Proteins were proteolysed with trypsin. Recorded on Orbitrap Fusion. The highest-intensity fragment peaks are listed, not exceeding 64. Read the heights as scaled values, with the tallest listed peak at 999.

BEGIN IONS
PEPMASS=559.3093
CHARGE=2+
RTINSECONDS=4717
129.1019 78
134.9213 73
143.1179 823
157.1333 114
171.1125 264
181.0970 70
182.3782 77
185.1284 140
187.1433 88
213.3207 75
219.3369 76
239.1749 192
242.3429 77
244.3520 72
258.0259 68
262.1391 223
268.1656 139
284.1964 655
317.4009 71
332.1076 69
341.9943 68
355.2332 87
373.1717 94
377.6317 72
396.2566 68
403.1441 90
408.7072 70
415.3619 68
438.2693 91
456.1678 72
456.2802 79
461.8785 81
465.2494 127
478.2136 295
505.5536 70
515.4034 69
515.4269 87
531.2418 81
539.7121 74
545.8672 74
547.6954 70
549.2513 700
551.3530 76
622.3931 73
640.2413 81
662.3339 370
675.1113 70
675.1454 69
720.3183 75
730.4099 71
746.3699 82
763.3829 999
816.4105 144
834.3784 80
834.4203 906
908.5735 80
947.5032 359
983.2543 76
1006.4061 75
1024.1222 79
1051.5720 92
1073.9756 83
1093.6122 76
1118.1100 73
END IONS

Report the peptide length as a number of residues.
It contains 11 residues.

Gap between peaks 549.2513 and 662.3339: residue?
Observed difference: 113.0826. Matching residue: leucine or isoleucine (L/I). Residue mass: 113.0841.

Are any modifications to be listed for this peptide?
No modifications to list.

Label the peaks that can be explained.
{"262.1391": "y2 +DK", "478.2136": "y4 +SE", "549.2513": "y5 +A", "662.3339": "y6 +I", "763.3829": "y7 +T", "834.4203": "y8 +A", "947.5032": "y9 +L", "171.1125": "b2 +GL", "284.1964": "b3 +L", "355.2332": "b4 +A", "456.2802": "b5 +T", "129.1019": "y1-H2O", "373.1717": "y3-H2O", "531.2418": "y5-H2O", "816.4105": "y8-H2O", "408.7072": "y8-H2O++", "465.2494": "y9-H2O++", "438.2693": "b5-H2O", "551.3530": "b6-H2O", "622.3931": "b7-H2O", "143.1179": "a2", "157.1333": "internal-LA-CO", "185.1284": "internal-LA", "332.1076": "internal-SED", "403.1441": "internal-ASED"}

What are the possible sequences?
GLLATIASEDK (confidence 99%)